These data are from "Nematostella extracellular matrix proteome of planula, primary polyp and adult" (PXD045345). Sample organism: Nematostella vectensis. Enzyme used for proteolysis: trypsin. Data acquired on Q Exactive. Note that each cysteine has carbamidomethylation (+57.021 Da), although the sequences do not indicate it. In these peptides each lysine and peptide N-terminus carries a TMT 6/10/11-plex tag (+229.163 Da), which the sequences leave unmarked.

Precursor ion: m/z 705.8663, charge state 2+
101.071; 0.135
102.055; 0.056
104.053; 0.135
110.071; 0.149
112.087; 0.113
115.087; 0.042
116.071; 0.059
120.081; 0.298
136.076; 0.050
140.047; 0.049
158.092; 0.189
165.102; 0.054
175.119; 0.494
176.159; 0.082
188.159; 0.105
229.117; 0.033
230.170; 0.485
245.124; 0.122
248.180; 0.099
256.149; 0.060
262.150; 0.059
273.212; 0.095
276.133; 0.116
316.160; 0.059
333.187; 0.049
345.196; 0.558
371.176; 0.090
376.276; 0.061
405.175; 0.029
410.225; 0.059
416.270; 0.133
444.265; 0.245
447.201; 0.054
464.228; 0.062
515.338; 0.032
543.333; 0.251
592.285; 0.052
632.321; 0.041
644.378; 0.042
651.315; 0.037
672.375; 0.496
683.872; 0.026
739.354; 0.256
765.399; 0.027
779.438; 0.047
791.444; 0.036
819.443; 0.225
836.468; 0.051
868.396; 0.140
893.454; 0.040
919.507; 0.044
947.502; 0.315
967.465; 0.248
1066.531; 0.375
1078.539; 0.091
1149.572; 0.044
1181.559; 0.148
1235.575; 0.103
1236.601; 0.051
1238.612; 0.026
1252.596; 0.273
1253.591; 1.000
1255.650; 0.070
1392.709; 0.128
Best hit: DVVEFQMASR (0.99)
Modified residues: only the fixed ones
Formula: C58[13C]4H100N15[15N]O19S
Theoretical neutral mass: 1409.7176 Da
Precursor mass error: +0.3 ppm
Matched intensity: 67%
Bonds covered: 9 of 9
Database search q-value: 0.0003
Taxon: Nematostella vectensis
Measured neutral mass: 1409.718 Da
Residues the ladder does not order: none
Peaks accounted for:
m/z 175.12: y1 +R
m/z 262.15: y2 +S
m/z 333.19: y3 +A
m/z 464.23: y4 +M
m/z 592.29: y5 +Q
m/z 739.35: y6 +F
m/z 868.40: y7 +E
m/z 967.47: y8 +V
m/z 1066.53: y9 +V
m/z 345.20: b1 +D
m/z 444.27: b2 +V
m/z 543.33: b3 +V
m/z 672.38: b4 +E
m/z 819.44: b5 +F
m/z 947.50: b6 +Q
m/z 1078.54: b7 +M
m/z 1149.57: b8 +A
m/z 1236.60: b9 +S
m/z 158.09: y1-NH3
m/z 245.12: y2-NH3
m/z 316.16: y3-NH3
m/z 447.20: y4-NH3
m/z 416.27: a2
m/z 515.34: a3
m/z 644.38: a4
m/z 791.44: a5
m/z 919.51: a6
m/z 229.12: internal VE
m/z 276.13: internal FQ
m/z 405.18: internal EFQ
m/z 101.07: Q immonium
m/z 102.06: E immonium
m/z 104.05: M immonium
m/z 112.09: R-NH3 immonium
m/z 120.08: F immonium
m/z 230.17: cleaved tag